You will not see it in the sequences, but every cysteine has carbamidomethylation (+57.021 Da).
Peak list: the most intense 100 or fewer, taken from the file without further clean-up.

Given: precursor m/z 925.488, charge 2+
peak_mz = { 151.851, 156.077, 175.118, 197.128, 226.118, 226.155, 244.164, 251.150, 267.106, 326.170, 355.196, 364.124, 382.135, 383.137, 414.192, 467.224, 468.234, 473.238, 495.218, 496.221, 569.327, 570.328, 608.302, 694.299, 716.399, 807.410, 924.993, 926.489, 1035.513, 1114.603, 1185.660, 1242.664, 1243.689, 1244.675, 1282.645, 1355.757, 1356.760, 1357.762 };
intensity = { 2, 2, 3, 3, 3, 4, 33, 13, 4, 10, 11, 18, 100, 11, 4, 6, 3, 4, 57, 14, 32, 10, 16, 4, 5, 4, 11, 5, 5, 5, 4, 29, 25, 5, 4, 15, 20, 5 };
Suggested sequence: DEHLIGAAIDVFPVEPK
Certainty: confident
Modified residues: none | Formula: C85H132N20O26 | Bond coverage: 10 of 16 | From protein: D-3-phosphoglycerate dehydrogenase (serA, Q9I6H5) | Protein positions: 255-271 | Organism: Pseudomonas aeruginosa | Measured neutral mass: 1848.961 Da | Order not fixed by the main ion series: D1-H3, I9-D10, P13-E15, P16-K17
Peak annotations:
- internal PV, 197.128
- y2-18, 226.155
- y2, 244.164
- internal HL, 251.150
- internal EH, 267.106
- internal PVE, 326.170
- y3-18, 355.196
- b3-18, 364.124
- b3, 382.135
- b3 13C, 383.137
- a4, 467.224
- internal FPVE, 473.238
- b4, 495.218
- b4 13C, 496.221
- y5, 569.327
- y5 13C, 570.328
- b5, 608.302
- y6, 716.399
- b8, 807.410
- b10, 1035.513
- y10, 1114.603
- y11, 1185.660
- y12, 1242.664
- y13, 1355.757
- y13 13C, 1356.760
- y13 13C2, 1357.762

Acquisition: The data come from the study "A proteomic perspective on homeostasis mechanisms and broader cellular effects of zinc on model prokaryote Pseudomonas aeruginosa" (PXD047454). This sample is of Pseudomonas aeruginosa PAO1 origin. Sample details: material: cells; medium: M9 minimal medium; time: 16 h (mid-log phase). The peptides come from proteins digested with trypsin. For these measurements the instrument was Q Exactive.